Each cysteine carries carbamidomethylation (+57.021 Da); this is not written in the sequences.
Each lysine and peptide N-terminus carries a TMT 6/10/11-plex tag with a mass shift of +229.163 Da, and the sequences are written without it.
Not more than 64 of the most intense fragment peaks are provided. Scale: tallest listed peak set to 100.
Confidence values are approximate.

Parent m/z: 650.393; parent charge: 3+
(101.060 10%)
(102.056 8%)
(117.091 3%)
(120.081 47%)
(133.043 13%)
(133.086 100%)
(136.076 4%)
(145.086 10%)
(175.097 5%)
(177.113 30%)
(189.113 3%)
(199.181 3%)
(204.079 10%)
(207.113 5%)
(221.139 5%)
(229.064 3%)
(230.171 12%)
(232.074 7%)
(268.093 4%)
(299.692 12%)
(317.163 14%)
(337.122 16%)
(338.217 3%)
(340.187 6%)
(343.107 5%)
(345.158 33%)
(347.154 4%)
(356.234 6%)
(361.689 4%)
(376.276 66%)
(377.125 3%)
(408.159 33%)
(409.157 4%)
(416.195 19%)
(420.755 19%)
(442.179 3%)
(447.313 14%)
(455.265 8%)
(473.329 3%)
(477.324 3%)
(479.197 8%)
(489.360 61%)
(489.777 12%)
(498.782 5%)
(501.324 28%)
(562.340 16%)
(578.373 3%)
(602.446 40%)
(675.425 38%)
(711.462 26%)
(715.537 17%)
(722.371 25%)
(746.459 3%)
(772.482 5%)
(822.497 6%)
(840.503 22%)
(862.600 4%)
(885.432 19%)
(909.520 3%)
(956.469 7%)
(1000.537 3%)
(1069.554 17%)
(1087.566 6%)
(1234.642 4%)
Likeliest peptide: VTAPLECSFLLLK
P(correct): 0.99
PTMs: only the fixed ones; Molecular formula: C85[13C]8H155N17[15N]2O23S; Calculated mass: 1948.1473 Da; Explained intensity: 42%; Bonds covered: 9 of 12; Measured neutral mass: 1948.157 Da
Fragment matches: y1 376.276, y2 489.360, y3 602.446, y4 715.537, y5 862.600, b3 501.324, b5 711.462, b6 840.503, b7 1000.537, b8 1087.566, b9 1234.642, b6-H2O 822.497, b8-H2O 1069.554, a3 473.329, internal PLE 340.187, immonium E 102.056, immonium F 120.081, immonium C(cam) 133.043, tag ion 230.171

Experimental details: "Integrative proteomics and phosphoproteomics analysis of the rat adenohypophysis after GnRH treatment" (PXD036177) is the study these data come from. The sample material stems from Rattus norvegicus. The proteins underwent trypsin digestion. Instrument: Q Exactive HF (fragmentation by HCD).